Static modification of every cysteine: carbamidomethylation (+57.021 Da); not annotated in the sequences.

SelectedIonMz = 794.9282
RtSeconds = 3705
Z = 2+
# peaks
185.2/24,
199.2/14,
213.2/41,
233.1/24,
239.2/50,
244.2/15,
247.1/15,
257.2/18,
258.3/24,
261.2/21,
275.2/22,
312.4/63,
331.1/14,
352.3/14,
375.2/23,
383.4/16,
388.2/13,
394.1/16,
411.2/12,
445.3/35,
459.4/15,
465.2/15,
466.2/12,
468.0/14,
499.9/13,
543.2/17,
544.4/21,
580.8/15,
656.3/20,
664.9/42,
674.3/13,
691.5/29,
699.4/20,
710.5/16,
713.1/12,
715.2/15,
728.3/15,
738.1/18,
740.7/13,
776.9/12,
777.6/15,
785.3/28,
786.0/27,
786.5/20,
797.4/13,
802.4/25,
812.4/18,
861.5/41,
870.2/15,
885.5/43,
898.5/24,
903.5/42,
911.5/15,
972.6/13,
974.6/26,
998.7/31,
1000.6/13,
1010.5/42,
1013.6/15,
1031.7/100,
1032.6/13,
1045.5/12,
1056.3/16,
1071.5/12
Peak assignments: {"a2": 233.1, "y2-H2O": 257.2, "b2": 261.2, "y2": 275.2, "b3": 375.2, "y3": 388.2, "y4": 445.3, "y9 2+": 499.9, "y5": 544.4, "y12 2+": 664.9, "y6": 691.5, "b6-H2O": 710.5, "b6": 728.3, "b7": 785.3, "precursor-H2O 2+": 786.0, "y8": 861.5, "b8": 898.5, "y9": 998.7}
Proposed peptides: {"LFNESHGIFVGLQK": "99%"}
PTMs: none
Calculated monoisotopic mass: 1587.8409 Da
Precursor error: +0.6 ppm
Cleavages seen: 10 of 13

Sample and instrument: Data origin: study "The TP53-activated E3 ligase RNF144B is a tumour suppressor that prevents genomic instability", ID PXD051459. Source organism: Mus musculus. Peptides were produced with trypsin as the protease. Which instrument and fragmentation? Orbitrap Eclipse and HCD. Fragment tolerance: 0.5 m/z.